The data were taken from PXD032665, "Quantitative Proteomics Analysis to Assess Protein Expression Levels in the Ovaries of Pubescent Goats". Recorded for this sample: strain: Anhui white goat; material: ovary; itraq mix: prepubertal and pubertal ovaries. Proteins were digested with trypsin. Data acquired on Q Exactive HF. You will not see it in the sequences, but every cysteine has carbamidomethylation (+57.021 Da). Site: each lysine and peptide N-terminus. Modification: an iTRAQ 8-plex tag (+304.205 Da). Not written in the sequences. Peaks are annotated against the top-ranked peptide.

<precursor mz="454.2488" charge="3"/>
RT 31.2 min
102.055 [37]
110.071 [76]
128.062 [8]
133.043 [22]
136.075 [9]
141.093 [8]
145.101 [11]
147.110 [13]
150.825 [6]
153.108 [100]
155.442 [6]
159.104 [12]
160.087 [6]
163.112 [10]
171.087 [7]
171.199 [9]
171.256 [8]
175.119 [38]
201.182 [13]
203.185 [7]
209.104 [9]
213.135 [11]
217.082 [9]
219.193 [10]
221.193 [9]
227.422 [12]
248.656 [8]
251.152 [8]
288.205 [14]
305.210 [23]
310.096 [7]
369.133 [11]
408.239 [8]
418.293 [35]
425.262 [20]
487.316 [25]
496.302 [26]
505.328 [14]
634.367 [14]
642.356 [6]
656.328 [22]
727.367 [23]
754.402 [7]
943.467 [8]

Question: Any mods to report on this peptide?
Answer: Modifications to report: none.

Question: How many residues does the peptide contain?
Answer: Its length is 9 residues.

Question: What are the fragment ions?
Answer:
175.119	y1
288.205	y2
425.262	y3
213.135	y3 2+
496.302	y4
248.656	y4 2+
656.328	y5
727.367	y6
418.293	b1
505.328	b2
634.367	b3
408.239	y3-NH3
487.316	b2-H2O
209.104	int AH
217.082	int SE
251.152	int HL
369.133	int CAH
102.055	immonium E
110.071	immonium H
133.043	immonium C(cam)

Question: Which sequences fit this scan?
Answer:
  LSEACAHLR: 99%

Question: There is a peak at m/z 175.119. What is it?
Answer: Assignment for m/z 175.119: y1, i.e. the last residue (R), charge 1+.

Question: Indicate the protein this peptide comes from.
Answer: Pyridoxal phosphatase (A0A8C2SGQ0), residues 159 to 167; the same sequence is also encoded elsewhere (other genes: 1).

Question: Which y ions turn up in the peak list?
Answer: y1, y2, y3, y4, y5 and y6.

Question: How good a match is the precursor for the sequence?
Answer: Referenced to the computed m/z of 454.2485, the error is +0.7 ppm.